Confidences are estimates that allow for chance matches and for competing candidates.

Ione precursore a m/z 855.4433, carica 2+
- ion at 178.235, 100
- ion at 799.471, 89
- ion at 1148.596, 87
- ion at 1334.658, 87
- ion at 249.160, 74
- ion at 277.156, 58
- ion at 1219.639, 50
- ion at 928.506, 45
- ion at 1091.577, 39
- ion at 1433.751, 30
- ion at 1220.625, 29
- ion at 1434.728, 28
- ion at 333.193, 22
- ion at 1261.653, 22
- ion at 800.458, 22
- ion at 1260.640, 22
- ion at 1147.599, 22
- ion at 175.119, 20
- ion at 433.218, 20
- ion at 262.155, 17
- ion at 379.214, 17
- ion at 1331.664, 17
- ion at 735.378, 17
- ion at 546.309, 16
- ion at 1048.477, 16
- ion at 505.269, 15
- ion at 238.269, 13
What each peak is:
* 175.119 = y1 +R
* 262.155 = y2 +S
* 799.471 = y7
* 928.506 = y8 +E
* 1091.577 = y9 +Y
* 1148.596 = y10 +G
* 1219.639 = y11 +A
* 1334.658 = y12 +D
* 1433.751 = y13 +V
* 277.156 = b2 +YL
* 249.160 = a2
Suggested sequence: YLVDAGYEPVVLESR
Assignment confidence: very high, 99%
Modified residues: none; Chemical formula: C78H120N18O25; Monoisotopic mass: 1708.8672 Da; Cleavages seen: 9 of 14; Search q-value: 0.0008; Stretches of unproven order: Y1-L2, P9-E13

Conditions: Species of origin: Pyropia haitanensis. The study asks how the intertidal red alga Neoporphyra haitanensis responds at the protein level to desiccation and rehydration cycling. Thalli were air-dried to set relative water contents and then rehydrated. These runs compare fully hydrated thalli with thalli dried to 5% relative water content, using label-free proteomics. Recorded for this sample: material: thalli; treatment: hydrated (control). The peptides come from proteins digested with trypsin. Instrument: Orbitrap Fusion Lumos, HCD.